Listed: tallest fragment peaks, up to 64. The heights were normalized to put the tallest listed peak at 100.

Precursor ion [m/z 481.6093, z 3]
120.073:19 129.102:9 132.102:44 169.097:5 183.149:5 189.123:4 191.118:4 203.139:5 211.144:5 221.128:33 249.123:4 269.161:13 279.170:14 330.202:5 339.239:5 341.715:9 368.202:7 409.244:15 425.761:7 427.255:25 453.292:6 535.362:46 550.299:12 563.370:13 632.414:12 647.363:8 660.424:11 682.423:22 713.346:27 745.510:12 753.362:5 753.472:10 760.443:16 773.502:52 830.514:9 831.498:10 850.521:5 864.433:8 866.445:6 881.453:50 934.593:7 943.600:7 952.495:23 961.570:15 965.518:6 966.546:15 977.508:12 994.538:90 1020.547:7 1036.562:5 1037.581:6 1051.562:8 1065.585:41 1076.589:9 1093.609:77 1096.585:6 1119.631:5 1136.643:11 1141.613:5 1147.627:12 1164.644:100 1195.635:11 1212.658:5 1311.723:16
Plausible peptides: {"KPRQQQDLVAFL": "90%"}
Modified residues: none
Error: +1.3 ppm
Backbone bonds with an ion: 5 of 11
Source protein: Gasdermin-E (GSDME, O60443)
Location: 349-360
Observed mass: 1441.806 Da
Order taken from the database: K1-D7
Ion assignments: 132.102 is y1; 279.170 is y2; 881.453 is b7; 994.538 is b8; 1093.609 is b9; 1164.644 is b10; 1311.723 is b11; 864.433 is b7-NH3; 977.508 is b8-NH3; 1076.589 is b9-NH3; 1147.627 is b10-NH3; 647.363 is b11-H2O^2; 966.546 is a8; 1136.643 is a10; 753.362 is internal PRQQQD

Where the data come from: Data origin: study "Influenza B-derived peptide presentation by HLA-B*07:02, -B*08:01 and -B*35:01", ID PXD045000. Sample from Homo sapiens. Experimental condition: strain: C1R.B*07:02; material: B-lymphoblastoid cells; genotype: transfected with HLA-B*07:02; treatment: uninfected; extract: HLA class I peptides immunopurified with W6/32 antibody; fraction: pool 8. No protease was used to prepare these peptides. The data come from Q Exactive.